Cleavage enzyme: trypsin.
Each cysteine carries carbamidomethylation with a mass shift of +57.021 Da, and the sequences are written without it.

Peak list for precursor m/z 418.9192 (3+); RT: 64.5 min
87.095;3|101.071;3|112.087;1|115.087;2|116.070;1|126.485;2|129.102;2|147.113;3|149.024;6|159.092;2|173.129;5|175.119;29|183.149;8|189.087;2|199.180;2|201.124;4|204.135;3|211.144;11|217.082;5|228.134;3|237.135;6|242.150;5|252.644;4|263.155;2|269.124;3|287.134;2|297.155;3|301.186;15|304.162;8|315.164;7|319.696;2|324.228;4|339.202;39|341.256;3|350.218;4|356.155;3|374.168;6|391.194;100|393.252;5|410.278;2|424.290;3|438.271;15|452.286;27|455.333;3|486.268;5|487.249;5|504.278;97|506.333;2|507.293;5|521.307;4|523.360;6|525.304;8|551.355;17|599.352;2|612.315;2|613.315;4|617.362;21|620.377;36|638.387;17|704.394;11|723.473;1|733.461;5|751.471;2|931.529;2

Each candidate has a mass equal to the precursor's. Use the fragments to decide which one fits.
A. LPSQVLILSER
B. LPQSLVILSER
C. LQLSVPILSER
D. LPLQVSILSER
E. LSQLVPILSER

Option: D; peptide: LPLQVSILSER. The number of matched b and y ions is 10 for A, 10 for B, 9 for C, 14 for D and 9 for E.

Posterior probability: 98%
Matched peaks:
imm Q 101.071
imm R-NH3 112.087
internal SI-CO 173.129
y1+ 175.119
a2+ 183.149
internal SE-CO 189.087
internal SI 201.124
b2+ 211.144
internal SE 217.082
internal QV 228.134
internal LQ 242.150
y4++ 252.644
y2-NH3+ 287.134
internal QVS-H2O 297.155
y2+ 304.162
internal QVS 315.164
b3+ 324.228
internal PLQ 339.202
y3-NH3+ 374.168
y3+ 391.194
a4+ 424.290
internal PLQV 438.271
b4+ 452.286
y4-H2O+ 486.268
y4-NH3+ 487.249
y4+ 504.278
a5+ 523.360
internal PLQVS 525.304
b5+ 551.355
y5-H2O+ 599.352
y5+ 617.362
b6-H2O+ 620.377
b6+ 638.387
y6+ 704.394
a7+ 723.473
b7-H2O+ 733.461
b7+ 751.471
y8+ 931.529